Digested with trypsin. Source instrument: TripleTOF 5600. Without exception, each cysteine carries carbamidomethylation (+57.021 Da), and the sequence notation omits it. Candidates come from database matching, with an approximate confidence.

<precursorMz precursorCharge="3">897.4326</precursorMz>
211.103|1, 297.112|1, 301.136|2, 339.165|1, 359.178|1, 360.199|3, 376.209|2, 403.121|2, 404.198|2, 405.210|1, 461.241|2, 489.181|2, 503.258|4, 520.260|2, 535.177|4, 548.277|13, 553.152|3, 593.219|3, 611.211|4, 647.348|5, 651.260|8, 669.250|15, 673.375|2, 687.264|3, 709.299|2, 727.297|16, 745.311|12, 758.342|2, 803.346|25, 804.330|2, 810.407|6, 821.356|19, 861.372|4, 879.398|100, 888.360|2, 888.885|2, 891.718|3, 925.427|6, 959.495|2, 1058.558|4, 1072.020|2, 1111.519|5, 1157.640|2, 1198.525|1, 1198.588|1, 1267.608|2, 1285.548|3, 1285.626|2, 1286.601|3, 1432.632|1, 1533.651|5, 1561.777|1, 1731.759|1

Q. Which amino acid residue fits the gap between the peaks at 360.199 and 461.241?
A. The observed gap, 101.042, agrees with the residue mass of threonine (T), 101.048.

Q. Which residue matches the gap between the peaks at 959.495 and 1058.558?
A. The difference is 99.063, which corresponds to valine (V), residue mass 99.068.

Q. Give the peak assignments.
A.
| m/z | ion |
|---|---|
| 548.28 | y5 |
| 810.41 | y7 |
| 925.43 | y8 |
| 1111.52 | y9 |
| 647.35 | y6 |
| 1533.65 | y13 |
| 503.26 | b5 |
| 1058.56 | b11 |
| 360.20 | y3 |
| 461.24 | y4 |
| 1157.64 | b12 |
| 758.34 | y13-18^2+ |
| 959.50 | b10 |
| 404.20 | b4 |
| 673.38 | b7 |
| 1198.53 | y10 |
| 1432.63 | y12 |
| 1561.78 | b16-18 |

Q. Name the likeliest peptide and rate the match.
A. FQGAVGLGTQVVTM(ox)SSWDYVSTGQR
Est. probability: 99%

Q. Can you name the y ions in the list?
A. y3, y4, y5, y6, y7, y8, y9, y10, y12 and y13.

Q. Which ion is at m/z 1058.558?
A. m/z 1058.558 = b11; the first 11 residues (FQGAVGLGTQV), charge 1+.